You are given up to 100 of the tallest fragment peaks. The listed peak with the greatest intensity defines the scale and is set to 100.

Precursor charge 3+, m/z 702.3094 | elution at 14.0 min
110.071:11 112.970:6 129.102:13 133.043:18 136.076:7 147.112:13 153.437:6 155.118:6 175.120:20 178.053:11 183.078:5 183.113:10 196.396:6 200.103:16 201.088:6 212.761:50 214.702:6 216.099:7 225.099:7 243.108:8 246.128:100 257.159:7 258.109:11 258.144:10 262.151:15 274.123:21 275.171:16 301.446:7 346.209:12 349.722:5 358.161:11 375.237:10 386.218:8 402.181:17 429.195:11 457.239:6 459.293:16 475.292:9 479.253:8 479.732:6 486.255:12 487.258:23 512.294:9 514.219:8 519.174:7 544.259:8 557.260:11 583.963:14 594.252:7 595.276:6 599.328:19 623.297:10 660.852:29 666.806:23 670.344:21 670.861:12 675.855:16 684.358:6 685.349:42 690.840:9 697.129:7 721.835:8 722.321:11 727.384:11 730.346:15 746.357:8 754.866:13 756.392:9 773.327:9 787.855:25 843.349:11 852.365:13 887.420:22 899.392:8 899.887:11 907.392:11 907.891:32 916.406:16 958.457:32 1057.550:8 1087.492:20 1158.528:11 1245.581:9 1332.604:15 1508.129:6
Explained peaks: y1 = 175.120, y2 = 262.151, y3 = 375.237, y4 = 512.294, y5 = 599.328, y6 = 727.384, y7 = 887.420, y8 = 958.457, y8^2+ = 479.732, y9 = 1087.492, y9^2+ = 544.259, y10 = 1158.528, y11 = 1245.581, y11^2+ = 623.297, y12 = 1332.604, y12^2+ = 666.806, y14^2+ = 787.855, y15^2+ = 852.365, y16^2+ = 916.406, b2 = 274.123, b3 = 402.181, b6 = 773.327, y13-H2O^2+ = 721.835, y13-NH3^2+ = 722.321, y16-H2O^2+ = 907.392, y16-NH3^2+ = 907.891, a1 = 133.043, a2 = 246.128, int. AE-H2O = 183.078, int. AE = 201.088, int. QS = 216.099, int. SH = 225.099, int. NQ = 243.108, int. QE = 258.109, immonium H = 110.071
Possible peptides:
  C[Carbamidomethyl]LQENQSSAEAC[Carbamidomethyl]QSHLSR (prob. 99%)
PTMs: carbamidomethylation on C1 and carbamidomethylation on C12
Backbone bonds with an ion: 15 of 17
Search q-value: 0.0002
Precursor neutral mass: 2103.906 Da
Order not shown by the fragments: C1-L2, N5-Q6

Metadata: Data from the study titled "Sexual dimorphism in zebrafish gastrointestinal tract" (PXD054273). Taxonomy: Danio rerio. Sample details: material: gastrointestinal tract. The digest was prepared with trypsin. Which instrument and fragmentation? Q Exactive HF and HCD.